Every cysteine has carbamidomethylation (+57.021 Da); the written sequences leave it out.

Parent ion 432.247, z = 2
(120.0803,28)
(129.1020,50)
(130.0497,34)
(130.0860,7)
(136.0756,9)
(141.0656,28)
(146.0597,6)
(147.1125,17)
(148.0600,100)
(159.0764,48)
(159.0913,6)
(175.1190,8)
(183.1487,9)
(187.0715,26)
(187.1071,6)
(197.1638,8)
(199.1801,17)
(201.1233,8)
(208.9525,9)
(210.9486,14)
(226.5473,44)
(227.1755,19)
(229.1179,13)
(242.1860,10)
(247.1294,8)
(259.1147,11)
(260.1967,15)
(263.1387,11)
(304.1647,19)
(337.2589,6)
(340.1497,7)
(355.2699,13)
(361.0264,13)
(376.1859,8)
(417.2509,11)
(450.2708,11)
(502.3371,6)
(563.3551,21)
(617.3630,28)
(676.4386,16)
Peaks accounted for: y1 (148.0600); y2 (247.1294); b2 (242.1860); b3 (355.2699); b4 (502.3371); b5 (617.3630); y1-H2O (130.0497); y2-H2O (229.1179); b3-H2O (337.2589); int. IFD (376.1859); Imm-F (120.0803)
Proposed peptide: KLIFDVE (confidence 98%)
Molecular formula: C41H66N8O12
Share of listed intensity explained: 35%
Backbone bonds with an ion: 5 of 6
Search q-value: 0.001

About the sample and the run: The sample under study is from Fervidobacterium pennivorans DSM 9078. The sample: strain: DSM 9078; genome: CP003260. Enzyme used for proteolysis: trypsin. Acquisition was done on Orbitrap Exploris 480.